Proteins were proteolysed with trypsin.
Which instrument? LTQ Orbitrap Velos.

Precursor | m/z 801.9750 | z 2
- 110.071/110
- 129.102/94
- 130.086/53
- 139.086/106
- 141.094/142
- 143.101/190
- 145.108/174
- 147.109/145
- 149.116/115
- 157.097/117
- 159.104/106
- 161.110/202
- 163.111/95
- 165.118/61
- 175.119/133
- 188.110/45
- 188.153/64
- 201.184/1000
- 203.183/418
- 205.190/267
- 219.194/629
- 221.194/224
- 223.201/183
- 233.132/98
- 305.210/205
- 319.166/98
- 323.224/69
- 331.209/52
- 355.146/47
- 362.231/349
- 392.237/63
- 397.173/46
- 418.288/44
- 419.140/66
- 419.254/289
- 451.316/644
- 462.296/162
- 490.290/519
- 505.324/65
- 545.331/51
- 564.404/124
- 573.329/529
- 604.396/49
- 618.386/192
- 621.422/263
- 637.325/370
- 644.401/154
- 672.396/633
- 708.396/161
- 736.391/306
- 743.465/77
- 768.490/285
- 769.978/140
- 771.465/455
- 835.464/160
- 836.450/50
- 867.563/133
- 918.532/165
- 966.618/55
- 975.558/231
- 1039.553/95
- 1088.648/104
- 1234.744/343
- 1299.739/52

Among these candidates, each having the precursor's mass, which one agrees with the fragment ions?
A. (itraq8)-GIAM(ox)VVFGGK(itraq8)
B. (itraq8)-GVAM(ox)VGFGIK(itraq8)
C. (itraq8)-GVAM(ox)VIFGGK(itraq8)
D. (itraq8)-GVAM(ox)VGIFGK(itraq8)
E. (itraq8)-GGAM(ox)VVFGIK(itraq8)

Candidate E, (itraq8)-GGAM(ox)VVFGIK(itraq8). Match counts for b and y ions: 2 for A, 7 for B, 2 for C, 4 for D and 13 for E.

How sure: 99%
Ions assigned: 451.32: y1; 564.40: y2; 621.42: y3; 768.49: y4; 867.56: y5; 966.62: y6; 362.23: b1; 419.25: b2; 490.29: b3; 637.33: b4; 736.39: b5; 835.46: b6; 1039.55: b8; 604.40: y3-NH3; 573.33: b4-CH4SO; 672.40: b5-CH4SO; 771.47: b6-CH4SO; 918.53: b7-CH4SO; 975.56: b8-CH4SO; 462.30: a3; 708.40: a5; 769.98: prec-CH4SO^2; 305.21: cleaved tag